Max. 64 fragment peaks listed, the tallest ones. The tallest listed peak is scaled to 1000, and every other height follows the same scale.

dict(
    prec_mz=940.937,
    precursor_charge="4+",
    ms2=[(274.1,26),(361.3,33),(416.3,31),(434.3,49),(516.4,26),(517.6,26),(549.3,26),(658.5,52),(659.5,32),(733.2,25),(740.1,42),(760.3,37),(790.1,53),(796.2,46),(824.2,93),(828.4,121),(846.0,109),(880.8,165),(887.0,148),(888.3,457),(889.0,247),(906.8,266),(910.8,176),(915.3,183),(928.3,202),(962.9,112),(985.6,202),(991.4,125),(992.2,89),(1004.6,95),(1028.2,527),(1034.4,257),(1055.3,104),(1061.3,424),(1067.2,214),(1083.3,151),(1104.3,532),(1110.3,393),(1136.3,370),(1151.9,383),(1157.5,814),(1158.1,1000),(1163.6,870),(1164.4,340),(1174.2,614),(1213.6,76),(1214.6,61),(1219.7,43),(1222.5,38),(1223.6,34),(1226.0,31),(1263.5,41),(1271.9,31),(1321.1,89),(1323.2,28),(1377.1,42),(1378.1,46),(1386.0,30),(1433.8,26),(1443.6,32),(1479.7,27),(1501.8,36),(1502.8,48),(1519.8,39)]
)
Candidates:
- [Carbamidomethyl]-EILGTAQSVGC[Carbamidomethyl]NVDGRHPHDIIDDINSGAVEC[Carbamidomethyl]PAS (doubtful)
- EILGTAQSVGC[Carbamidomethyl]NVDGRH[Carbamidomethyl]PHDIIDDINSGAVEC[Carbamidomethyl]PAS (doubtful)
- EILGTAQSVGC[Carbamidomethyl]NVDGRHPH[Carbamidomethyl]DIIDDINSGAVEC[Carbamidomethyl]PAS (doubtful)
- EILGTAQSVGC[Carbamidomethyl]NVD[Carbamidomethyl]GRHPHDIIDDINSGAVEC[Carbamidomethyl]PAS (doubtful)
These differ only in where the modification sits.
Observed mass: 3759.719 Da
Peak assignments for the leading candidate: {"y(3)": 274.1, "y(4)": 434.3, "y(7)": 733.2, "y(10)": 991.4, "y(11)": 1104.3, "y(17)(2+)": 906.8, "b(14)": 1501.8, "b(21)(2+)": 1157.5, "b(23)(2+)": 1271.9, "b(25)(2+)": 1386.0, "b(30)(3+)": 1067.2, "b(31)(3+)": 1110.3, "b(32)(3+)": 1163.6, "y(4)-H2O": 416.3, "b(26)-H2O(2+)": 1433.8, "y(10) iso1": 992.2}

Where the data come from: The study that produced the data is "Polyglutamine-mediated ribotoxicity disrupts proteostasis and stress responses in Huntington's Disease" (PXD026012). The study covers Homo sapiens and Mus musculus. Peptides were generated by digestion with trypsin. The fragment scans are low resolution (about ±0.5 m/z).